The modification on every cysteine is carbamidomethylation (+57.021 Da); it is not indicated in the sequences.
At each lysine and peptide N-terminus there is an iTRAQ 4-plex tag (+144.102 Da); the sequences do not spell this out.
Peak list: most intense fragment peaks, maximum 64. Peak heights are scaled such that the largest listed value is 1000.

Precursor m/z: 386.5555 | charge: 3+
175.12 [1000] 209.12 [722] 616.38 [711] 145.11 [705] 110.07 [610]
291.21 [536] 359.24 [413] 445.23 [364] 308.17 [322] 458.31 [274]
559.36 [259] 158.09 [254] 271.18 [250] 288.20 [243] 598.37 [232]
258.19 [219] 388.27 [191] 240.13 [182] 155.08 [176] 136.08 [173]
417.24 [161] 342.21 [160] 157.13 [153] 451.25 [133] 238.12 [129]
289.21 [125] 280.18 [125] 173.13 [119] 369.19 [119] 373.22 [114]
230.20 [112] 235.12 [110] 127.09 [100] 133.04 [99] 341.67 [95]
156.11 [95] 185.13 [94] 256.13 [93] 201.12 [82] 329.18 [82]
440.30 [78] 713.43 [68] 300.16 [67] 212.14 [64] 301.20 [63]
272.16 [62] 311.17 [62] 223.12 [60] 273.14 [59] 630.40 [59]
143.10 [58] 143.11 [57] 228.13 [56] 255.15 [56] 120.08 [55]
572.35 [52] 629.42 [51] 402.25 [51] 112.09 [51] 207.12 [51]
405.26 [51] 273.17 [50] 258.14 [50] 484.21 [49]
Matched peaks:
| m/z | ion |
|---|---|
| 110.07 | immonium H |
| 112.09 | immonium R-NH3 |
| 127.09 | int. PG-CO |
| 136.08 | immonium Y |
| 145.11 | tag ion |
| 155.08 | int. PG |
| 157.13 | int. AL-CO |
| 158.09 | y1-NH3 |
| 173.13 | int. TV-CO |
| 175.12 | y1 |
| 185.13 | int. AL |
| 201.12 | int. TV |
| 207.12 | int. HP-CO |
| 223.12 | b2++ |
| 235.12 | int. HP |
| 238.12 | int. PGT-H2O |
| 240.13 | int. GTV-H2O |
| 256.13 | int. PGT |
| 258.14 | int. GTV |
| 271.18 | y2-NH3 |
| 272.16 | int. TVA |
| 288.20 | y2 |
| 300.16 | b4++ |
| 308.17 | b1 |
| 329.18 | int. GTVA |
| 341.67 | b5-H2O++ |
| 342.21 | y3-NH3 |
| 359.24 | y3 |
| 417.24 | a2 |
| 440.30 | y4-H2O |
| 445.23 | b2 |
| 458.31 | y4 |
| 559.36 | y5 |
| 598.37 | y6-H2O |
| 616.38 | y6 |
| 713.43 | y7 |
Sequence: YHPGTVALR, probability 99%
Monoisotopic mass: 1156.6475 Da; Precursor mass error: -2.4 ppm; Share of listed intensity explained: 70%; Cleavages seen: 8 of 8; Source protein: Histone H3 (H3f4, A0A8I4SYN6); Position in protein: 42-50

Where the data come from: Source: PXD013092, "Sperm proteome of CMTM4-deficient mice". Source organism: Mus musculus. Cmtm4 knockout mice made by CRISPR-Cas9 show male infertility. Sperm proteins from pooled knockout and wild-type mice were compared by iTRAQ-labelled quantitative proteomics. Pooled sperm proteins reduced with DTT, alkylated with iodoacetamide, trypsin digested overnight, iTRAQ labelled; analysed on a Q Exactive. Conditions of this sample: material: sperm; itraq mix: Cmtm4 knockout and wild type. Protein cleavage by trypsin. The mass spectrometer was Q Exactive.